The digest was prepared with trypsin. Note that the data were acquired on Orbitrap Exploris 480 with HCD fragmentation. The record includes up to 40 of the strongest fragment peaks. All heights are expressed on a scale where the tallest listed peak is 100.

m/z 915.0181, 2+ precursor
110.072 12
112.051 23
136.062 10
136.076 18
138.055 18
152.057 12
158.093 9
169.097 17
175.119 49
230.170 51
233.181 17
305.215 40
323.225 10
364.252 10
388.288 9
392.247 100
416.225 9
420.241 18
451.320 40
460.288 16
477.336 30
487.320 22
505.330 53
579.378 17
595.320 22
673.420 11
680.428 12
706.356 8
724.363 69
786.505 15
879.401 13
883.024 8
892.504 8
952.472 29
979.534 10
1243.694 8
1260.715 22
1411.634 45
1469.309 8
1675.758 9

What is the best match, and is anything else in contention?
(+304.21)-SIPALSM(+15.99)ETQK(+304.21) 99%

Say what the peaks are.
451.320 y1, 579.378 y2, 680.428 y3, 392.247 b1, 505.330 b2, 673.420 b4, 786.505 b5, 892.504 y5-CH4SO, 979.534 y6-CH4SO, 1260.715 y9-CH4SO, 487.320 b2-H2O, 364.252 a1, 477.336 a2, 883.024 precursor-CH4SO(2+), 305.215 whole tag

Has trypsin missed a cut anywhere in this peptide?
No missed cleavages.

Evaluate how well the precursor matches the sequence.
The calculated m/z is 915.0203, so the error is -2.5 ppm.

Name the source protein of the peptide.
Chromosome alignment-maintaining phosphoprotein 1 (CHAMP1, Q96JM3), residues 126 to 136.